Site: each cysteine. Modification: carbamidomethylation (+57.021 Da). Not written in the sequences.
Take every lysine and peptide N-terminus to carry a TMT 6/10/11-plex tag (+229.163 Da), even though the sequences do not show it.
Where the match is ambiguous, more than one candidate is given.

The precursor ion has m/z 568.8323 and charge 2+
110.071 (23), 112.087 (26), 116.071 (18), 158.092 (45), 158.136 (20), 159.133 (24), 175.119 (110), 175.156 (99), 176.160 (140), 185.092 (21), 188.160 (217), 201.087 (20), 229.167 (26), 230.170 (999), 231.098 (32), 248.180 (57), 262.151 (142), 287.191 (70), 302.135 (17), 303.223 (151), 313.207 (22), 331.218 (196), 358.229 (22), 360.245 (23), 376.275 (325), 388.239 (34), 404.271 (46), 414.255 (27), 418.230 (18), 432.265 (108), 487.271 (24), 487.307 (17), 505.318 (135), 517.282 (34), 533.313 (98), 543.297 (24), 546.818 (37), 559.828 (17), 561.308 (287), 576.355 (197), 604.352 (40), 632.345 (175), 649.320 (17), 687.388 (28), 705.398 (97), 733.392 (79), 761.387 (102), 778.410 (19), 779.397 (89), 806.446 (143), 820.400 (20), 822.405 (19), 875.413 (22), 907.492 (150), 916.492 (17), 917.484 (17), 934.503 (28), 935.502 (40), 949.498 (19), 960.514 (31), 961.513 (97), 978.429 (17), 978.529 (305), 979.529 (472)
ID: TATTTTRR
Confidence in the match: 0.98
Molecular formula: C43[13C]4H86N15[15N]O16 | Theoretical neutral mass: 1135.6512 Da | Precursor error: -1.0 ppm | Backbone bonds with an ion: 5 of 7 | Taxon: Homo sapiens | Precursor neutral mass: 1135.650 Da | Order not shown by the fragments: A2-T4
Ions assigned: tag ion = 230.170; a4 = 576.355; b1 = 331.218; a1 = 303.223; b6 = 806.446; y1 = 175.119; y3 = 432.265; y4 = 533.313; b5 = 705.398; y1-NH3 = 158.092; b4 = 604.352; b5-H2O = 687.388; y3-H2O = 414.255; imm. R-NH3 = 112.087; y2-H2O = 313.207; precursor-H2O++ = 559.828

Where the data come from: Sampled organism(s): Homo sapiens. The sample: strain: KKU-213; material: biliary tract cancer cells; extract: whole proteome. Proteins were digested with trypsin. The mass spectrometer used for acquisition was Q Exactive.